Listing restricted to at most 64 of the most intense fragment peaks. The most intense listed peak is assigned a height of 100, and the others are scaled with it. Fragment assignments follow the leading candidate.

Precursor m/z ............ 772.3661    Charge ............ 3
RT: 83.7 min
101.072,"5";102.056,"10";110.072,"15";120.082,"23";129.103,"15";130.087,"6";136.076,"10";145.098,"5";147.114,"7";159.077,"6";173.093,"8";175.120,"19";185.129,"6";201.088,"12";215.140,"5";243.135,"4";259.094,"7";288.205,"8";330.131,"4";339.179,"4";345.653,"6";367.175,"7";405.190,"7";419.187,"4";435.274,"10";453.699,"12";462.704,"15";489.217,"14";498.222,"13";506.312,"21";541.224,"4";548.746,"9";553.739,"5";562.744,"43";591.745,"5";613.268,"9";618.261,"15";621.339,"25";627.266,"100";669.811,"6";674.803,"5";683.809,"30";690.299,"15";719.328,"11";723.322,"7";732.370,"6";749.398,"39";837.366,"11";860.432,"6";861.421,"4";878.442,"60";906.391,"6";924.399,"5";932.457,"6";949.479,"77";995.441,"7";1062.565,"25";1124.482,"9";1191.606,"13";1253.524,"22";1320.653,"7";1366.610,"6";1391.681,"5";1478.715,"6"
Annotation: y1 +R = 175.120; y2 +L = 288.205; y3 +F = 435.274; y4 +A = 506.312; y5 +D = 621.339; y6 +Q = 749.398; y7 +E = 878.442; y8 +A = 949.479; y9 +L = 1062.565; y10 +E = 1191.606; y11 +Q(+0.98) = 1320.653; y12 +A = 1391.681; y13 +S = 1478.715; b2 +AT = 173.093; b4 +GH = 367.175; b7 +GEH = 690.299; b7^2+ = 345.653; b8 +F = 837.366; b8^2+ = 419.187; b9 +S = 924.399; b9^2+ = 462.704; b10 +A = 995.441; b10^2+ = 498.222; b11 +Q(+0.98) = 1124.482; b11^2+ = 562.744; b12 +E = 1253.524; b12^2+ = 627.266; b13 +L = 1366.610; b13^2+ = 683.809; b14^2+ +A = 719.328; y6-17 = 732.370; y7-18 = 860.432; y7-17 = 861.421; y8-17 = 932.457; b9-18 = 906.391; b9-18^2+ = 453.699; b10-18^2+ = 489.217; b11-18^2+ = 553.739; b12-18^2+ = 618.261; b13-18^2+ = 674.803; a2 = 145.098; a4 = 339.179; int. TG = 159.077; int. LA = 185.129; int. AQ(+0.98) = 201.088; int. EL-28 = 215.140; int. EL = 243.135; int. Q(+0.98)E = 259.094; int. AQ(+0.98)E = 330.131; Imm-Q = 101.072; Imm-E = 102.056; Imm-H = 110.072; Imm-F = 120.082
Possible peptides:
1. ATGHGEHFSAQ(+0.98)ELAEQDAFLR: confident, 99%
Modified residues: deamidation on Q11
Chemical formula: C100H147N29O35
Precursor error: +6.5 ppm
Intensity explained: 90%
Bond coverage: 16 of 20
Observed mass: 2314.076 Da

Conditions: The sample material stems from Homo sapiens. Conditions of this sample: material: saliva; clinical group: healthy; fraction: 8. The digest was prepared with trypsin. Fragmented using HCD.